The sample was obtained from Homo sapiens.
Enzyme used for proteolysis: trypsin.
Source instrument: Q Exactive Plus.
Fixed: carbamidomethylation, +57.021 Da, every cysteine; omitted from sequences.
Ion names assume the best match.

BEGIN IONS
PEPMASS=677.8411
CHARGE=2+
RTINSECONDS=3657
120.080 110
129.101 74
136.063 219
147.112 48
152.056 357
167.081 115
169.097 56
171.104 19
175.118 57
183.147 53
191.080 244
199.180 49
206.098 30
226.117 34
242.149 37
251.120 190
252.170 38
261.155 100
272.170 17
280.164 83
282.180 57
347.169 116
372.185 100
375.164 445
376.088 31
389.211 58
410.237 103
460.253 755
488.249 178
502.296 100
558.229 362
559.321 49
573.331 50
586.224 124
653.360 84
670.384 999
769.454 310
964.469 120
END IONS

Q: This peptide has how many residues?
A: Peptide length = 12 residues.

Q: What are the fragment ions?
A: [(147.112, "y1"), (261.155, "y2"), (389.211, "y3"), (502.296, "y4"), (573.331, "y5"), (670.384, "y6"), (769.454, "y7"), (376.088, "b3"), (586.224, "b5"), (129.101, "y1-H2O"), (372.185, "y3-NH3"), (653.360, "y6-NH3"), (191.080, "b2-H2O"), (375.164, "b4-H3PO4"), (488.249, "b5-H3PO4"), (558.229, "a5"), (169.097, "internal-PA"), (242.149, "internal-LQ"), (282.180, "internal-PAL"), (410.237, "internal-PALQ")]

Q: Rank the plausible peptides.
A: [Gln->pyro-Glu]-QPS[Phospho]PIVPALQNK
Estimated confidence: 99%
Could also be: -